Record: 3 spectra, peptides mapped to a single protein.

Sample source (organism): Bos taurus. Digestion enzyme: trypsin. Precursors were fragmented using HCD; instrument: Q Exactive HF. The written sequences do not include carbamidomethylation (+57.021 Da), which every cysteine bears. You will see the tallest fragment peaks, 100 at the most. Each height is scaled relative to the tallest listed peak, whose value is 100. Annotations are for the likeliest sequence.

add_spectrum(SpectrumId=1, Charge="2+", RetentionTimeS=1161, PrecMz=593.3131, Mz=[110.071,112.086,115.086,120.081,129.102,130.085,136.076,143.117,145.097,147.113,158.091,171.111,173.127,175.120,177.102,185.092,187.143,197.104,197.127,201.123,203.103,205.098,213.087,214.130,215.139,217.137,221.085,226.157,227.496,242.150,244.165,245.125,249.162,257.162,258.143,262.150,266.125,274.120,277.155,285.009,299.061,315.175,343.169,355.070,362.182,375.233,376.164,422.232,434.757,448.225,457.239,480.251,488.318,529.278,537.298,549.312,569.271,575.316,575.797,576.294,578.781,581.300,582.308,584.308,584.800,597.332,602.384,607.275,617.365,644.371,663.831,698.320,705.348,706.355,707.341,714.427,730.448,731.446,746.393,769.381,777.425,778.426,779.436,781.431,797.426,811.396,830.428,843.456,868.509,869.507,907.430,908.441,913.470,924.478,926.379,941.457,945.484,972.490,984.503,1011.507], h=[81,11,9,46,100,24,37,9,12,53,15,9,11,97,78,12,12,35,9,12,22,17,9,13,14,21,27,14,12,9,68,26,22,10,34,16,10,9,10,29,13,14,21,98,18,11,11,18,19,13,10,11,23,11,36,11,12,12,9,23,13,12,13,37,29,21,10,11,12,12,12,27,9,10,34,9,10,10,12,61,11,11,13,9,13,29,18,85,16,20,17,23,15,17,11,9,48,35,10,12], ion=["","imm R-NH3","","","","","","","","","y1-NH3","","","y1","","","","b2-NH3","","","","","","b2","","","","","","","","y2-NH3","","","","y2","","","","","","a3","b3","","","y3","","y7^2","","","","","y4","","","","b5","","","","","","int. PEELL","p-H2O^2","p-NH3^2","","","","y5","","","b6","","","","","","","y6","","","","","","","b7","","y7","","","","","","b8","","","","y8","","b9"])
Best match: GREPEELLSR, probability 99%

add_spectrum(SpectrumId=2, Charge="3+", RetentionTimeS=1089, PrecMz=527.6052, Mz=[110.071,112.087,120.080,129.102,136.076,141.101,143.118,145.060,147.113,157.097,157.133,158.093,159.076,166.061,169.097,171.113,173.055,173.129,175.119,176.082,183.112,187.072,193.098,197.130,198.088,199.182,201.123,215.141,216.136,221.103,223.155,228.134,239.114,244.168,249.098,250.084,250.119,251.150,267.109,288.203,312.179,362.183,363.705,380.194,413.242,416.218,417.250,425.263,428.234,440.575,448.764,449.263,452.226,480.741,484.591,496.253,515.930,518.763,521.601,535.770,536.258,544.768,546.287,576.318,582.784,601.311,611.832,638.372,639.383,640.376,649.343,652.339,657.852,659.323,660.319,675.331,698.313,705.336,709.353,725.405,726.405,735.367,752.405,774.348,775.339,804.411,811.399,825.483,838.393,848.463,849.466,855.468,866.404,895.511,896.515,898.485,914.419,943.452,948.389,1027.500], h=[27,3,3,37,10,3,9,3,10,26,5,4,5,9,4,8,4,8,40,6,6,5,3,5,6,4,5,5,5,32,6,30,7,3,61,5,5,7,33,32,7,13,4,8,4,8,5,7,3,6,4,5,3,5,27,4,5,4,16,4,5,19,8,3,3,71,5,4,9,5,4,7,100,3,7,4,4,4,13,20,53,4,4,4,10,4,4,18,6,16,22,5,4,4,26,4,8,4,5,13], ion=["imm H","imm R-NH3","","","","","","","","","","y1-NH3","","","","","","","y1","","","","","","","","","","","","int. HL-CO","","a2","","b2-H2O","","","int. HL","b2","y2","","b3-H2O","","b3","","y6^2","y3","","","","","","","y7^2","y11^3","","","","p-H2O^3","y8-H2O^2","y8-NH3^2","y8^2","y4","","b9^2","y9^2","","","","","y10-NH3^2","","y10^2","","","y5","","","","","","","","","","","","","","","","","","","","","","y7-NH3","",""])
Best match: EHLLQEREEELR, probability 99%

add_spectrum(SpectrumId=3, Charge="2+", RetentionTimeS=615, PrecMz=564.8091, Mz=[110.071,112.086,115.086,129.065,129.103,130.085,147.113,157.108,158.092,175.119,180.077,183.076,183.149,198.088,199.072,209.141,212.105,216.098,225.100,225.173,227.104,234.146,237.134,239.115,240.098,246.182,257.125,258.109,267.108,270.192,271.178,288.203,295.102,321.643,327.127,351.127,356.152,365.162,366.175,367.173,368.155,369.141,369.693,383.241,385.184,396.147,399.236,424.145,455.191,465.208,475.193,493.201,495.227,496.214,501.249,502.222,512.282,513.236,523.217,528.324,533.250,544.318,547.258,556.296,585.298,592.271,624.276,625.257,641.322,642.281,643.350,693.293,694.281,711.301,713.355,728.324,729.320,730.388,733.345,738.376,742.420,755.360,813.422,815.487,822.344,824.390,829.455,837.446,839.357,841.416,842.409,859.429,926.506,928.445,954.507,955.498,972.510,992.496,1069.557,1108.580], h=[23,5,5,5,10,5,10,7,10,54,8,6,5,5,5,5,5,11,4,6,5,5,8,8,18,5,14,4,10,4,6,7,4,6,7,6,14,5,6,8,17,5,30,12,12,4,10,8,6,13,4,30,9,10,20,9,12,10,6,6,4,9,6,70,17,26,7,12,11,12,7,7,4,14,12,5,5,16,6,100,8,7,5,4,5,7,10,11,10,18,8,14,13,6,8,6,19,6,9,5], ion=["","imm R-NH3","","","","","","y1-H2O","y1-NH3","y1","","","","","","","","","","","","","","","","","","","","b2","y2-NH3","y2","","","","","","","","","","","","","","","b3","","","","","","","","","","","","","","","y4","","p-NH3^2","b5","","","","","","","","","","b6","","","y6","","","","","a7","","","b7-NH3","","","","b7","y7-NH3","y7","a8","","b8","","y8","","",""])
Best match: RLEGEQQLR, probability 99%
Another precursor seems to contribute: QQQQESQVPEEHVK (3+), giving 147.11 (y1) | 246.18 (y2) | 257.13 (b2) | 383.24 (y3) | 385.18 (b3) | 512.28 (y4) | 641.32 (y5) | 642.28 (b5) | 729.32 (b6) | 738.38 (y6) | 837.45 (y7)

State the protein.
Trichohyalin (TCHH, A0A3Q1LZM5).

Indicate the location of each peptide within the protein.
GREPEELLSR (177-186), RLEGEQQLR (752-760), EHLLQEREEELR (870-881).

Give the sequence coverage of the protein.
That is 31 of 1414 residues, so 2%.